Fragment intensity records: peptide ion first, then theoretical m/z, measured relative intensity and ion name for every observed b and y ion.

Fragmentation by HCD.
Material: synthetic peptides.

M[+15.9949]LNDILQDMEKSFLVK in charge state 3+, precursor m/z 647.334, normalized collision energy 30
147.113:62 (y1+)
246.181:38 (y2+)
261.127:22 (b2+)
359.265:15 (y3+)
375.170:10 (b3+)
490.197:5 (b4+)
491.276:8 (y8++)
506.334:10 (y4+)
548.789:12 (y9++)
593.366:27 (y5+)
603.281:5 (b5+)
612.818:27 (y10++)
669.360:52 (y11++)
716.365:2 (b6+)
721.461:18 (y6+)
725.902:20 (y12++)
783.416:35 (y13++)
840.437:100 (y14++)
844.423:5 (b7+)
850.503:15 (y7+)
896.979:22 (y15++)
981.544:10 (y8+)
1096.571:20 (y9+)
1224.629:15 (y10+)
1337.713:5 (y11+)

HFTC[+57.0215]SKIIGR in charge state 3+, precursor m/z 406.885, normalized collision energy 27
175.119:15 (y1+)
229.658:6 (y4++)
232.140:24 (y2+)
285.135:34 (b2+)
293.705:4 (y5++)
337.221:3 (y6++)
345.224:100 (y3+)
381.174:5 (b6++)
386.182:8 (b3+)
417.237:16 (y7++)
437.716:16 (b7++)
458.309:99 (y4+)
467.761:34 (y8++)
494.258:3 (b8++)
541.295:48 (y9++)
546.213:10 (b4+)
586.404:17 (y5+)
633.245:23 (b5+)
673.436:16 (y6+)
761.340:15 (b6+)
833.466:9 (y7+)
934.514:2 (y8+)

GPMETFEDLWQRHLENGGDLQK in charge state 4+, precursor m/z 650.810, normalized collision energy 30
147.113:31 (y1+)
155.081:100 (b2+)
275.171:12 (y2+)
286.122:13 (b3+)
388.255:29 (y3+)
415.165:15 (b4+)
516.212:3 (b5+)
527.602:3 (y13+++)
565.297:23 (y14+++)
603.639:4 (y15+++)
617.325:13 (y6+)
633.831:10 (y11++)
646.654:5 (y16+++)
695.676:31 (y17+++)
697.860:27 (y12++)
729.359:96 (y18+++)
731.368:23 (y7+)
772.373:83 (y19+++)
776.023:3 (b20+++)
790.900:38 (y13++)
814.370:4 (b13++)
816.053:92 (y20+++)
847.442:25 (y14++)
860.411:24 (y8+)
904.956:36 (y15++)
969.477:36 (y16++)
973.495:11 (y9+)
1020.965:15 (b17++)
1043.011:26 (y17++)
1093.535:35 (y18++)
1106.990:10 (b19++)
1158.056:3 (y19++)

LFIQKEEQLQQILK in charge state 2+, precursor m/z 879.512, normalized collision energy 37
147.113:23 (y1+)
260.197:25 (y2+)
261.160:100 (b2+)
373.281:9 (y3+)
374.244:9 (b3+)
501.340:9 (y4+)
502.302:2 (b4+)
508.774:2 (b8++)
565.316:2 (b9++)
628.864:3 (y10++)
630.397:4 (b5+)
693.375:2 (b11++)
742.482:7 (y6+)
759.440:4 (b6+)
870.541:4 (y7+)
888.483:4 (b7+)
999.583:8 (y8+)
1016.541:6 (b8+)
1128.626:11 (y9+)
1129.625:10 (b9+)
1256.721:8 (y10+)
1384.779:3 (y11+)

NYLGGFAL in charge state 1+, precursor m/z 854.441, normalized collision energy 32
203.139:22 (y2+)
278.114:100 (b2+)
350.207:9 (y3+)
391.198:90 (b3+)
448.219:13 (b4+)
464.250:7 (y5+)
505.241:15 (b5+)
577.334:9 (y6+)
652.309:18 (b6+)
723.346:11 (b7+)

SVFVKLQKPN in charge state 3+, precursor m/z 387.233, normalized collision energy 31
133.061:5 (y1+)
187.108:36 (b2+)
230.114:71 (y2+)
358.208:33 (y3+)
364.227:100 (y6++)
413.761:30 (y7++)
486.267:26 (y4+)
487.295:58 (y8++)
536.829:2 (y9++)
599.351:51 (y5+)
727.446:57 (y6+)
826.515:4 (y7+)

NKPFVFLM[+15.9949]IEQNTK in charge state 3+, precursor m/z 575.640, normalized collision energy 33
147.113:18 (y1+)
243.145:18 (b2+)
248.160:10 (y2+)
293.671:3 (b5++)
362.203:24 (y3+)
366.698:4 (y6++)
367.205:10 (b6++)
423.747:7 (b7++)
440.216:10 (y7++)
487.266:11 (b4+)
490.262:30 (y4+)
496.758:7 (y8++)
497.265:7 (b8++)
553.807:2 (b9++)
586.335:57 (b5+)
619.305:73 (y5+)
693.360:4 (y11++)
732.389:100 (y6+)
733.403:87 (b6+)
741.887:4 (y12++)
846.487:22 (b7+)
879.424:50 (y7+)
992.508:13 (y8+)
993.523:17 (b8+)
1139.577:6 (y9+)
1238.645:3 (y10+)

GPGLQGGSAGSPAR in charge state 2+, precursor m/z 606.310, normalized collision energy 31
155.081:12 (b2+)
175.119:12 (y1+)
212.103:29 (b3+)
325.187:15 (b4+)
343.209:7 (y3+)
430.241:4 (y4+)
453.246:7 (b5+)
487.262:12 (y5+)
500.762:4 (y11++)
558.299:10 (y6+)
577.799:15 (y13++)
645.331:9 (y7+)
702.353:23 (y8+)
759.374:100 (y9+)
869.411:5 (b11+)
887.433:79 (y10+)
1000.517:3 (y11+)
1057.538:17 (y12+)